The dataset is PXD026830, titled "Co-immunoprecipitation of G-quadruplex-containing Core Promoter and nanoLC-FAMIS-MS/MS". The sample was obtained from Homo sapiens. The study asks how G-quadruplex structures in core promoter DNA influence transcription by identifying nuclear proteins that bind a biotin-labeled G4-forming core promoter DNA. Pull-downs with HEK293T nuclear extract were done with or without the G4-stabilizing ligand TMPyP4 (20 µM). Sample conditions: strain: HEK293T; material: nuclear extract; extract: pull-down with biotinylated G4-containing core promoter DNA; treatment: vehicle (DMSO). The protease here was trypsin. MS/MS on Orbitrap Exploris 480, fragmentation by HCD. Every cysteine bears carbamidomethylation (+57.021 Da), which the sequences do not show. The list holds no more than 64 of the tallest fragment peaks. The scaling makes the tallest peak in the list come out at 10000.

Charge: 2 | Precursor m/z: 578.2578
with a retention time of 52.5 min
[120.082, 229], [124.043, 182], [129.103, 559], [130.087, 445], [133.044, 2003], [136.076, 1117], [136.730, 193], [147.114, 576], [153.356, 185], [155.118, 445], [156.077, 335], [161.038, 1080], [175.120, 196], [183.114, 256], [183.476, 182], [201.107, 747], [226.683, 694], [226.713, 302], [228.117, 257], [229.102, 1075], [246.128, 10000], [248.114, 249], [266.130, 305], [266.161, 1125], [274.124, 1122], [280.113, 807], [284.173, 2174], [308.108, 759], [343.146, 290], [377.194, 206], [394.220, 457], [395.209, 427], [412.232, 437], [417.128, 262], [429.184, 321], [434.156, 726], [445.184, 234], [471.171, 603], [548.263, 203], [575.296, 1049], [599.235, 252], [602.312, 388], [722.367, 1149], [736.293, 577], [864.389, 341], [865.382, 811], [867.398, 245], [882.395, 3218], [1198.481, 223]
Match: CICFYQHK
Reliability: confident, 99%
Modified residues: only the fixed ones
Formula: C51H74N14O13S2
Theoretical neutral mass: 1154.5001 Da
Precursor mass error: +0.8 ppm
Backbone bonds with an ion: 6 of 7
Protein match: Nucleolar RNA helicase 2 (DDX21, Q9NR30)
Organism: Homo sapiens
Observed mass: 1154.501 Da
Specificity: one end was not made by the enzyme
Fragment annotation:
[120.082, 229] "imm(F)", [124.043, 182] "n/a", [129.103, 559] "y1-H2O", [130.087, 445] "y1-NH3", [133.044, 2003] "a1", [136.076, 1117] "imm(Y)", [136.730, 193] "n/a", [147.114, 576] "y1", [153.356, 185] "n/a", [155.118, 445] "n/a", [156.077, 335] "n/a", [161.038, 1080] "n/a", [175.120, 196] "n/a", [183.114, 256] "n/a", [183.476, 182] "n/a", [201.107, 747] "n/a", [226.683, 694] "n/a", [226.713, 302] "n/a", [228.117, 257] "n/a", [229.102, 1075] "n/a", [246.128, 10000] "a2", [248.114, 249] "n/a", [266.130, 305] "n/a", [266.161, 1125] "y2-H2O", [274.124, 1122] "b2", [280.113, 807] "internal CF-CO", [284.173, 2174] "y2", [308.108, 759] "internal CF", [343.146, 290] "n/a", [377.194, 206] "n/a", [394.220, 457] "y3-H2O", [395.209, 427] "y3-NH3", [412.232, 437] "y3", [417.128, 262] "n/a", [429.184, 321] "n/a", [434.156, 726] "b3", [445.184, 234] "n/a", [471.171, 603] "internal CFY", [548.263, 203] "n/a", [575.296, 1049] "y4", [599.235, 252] "internal CFYQ", [602.312, 388] "n/a", [722.367, 1149] "y5", [736.293, 577] "n/a", [864.389, 341] "n/a", [865.382, 811] "y6-NH3", [867.398, 245] "n/a", [882.395, 3218] "y6", [1198.481, 223] "n/a"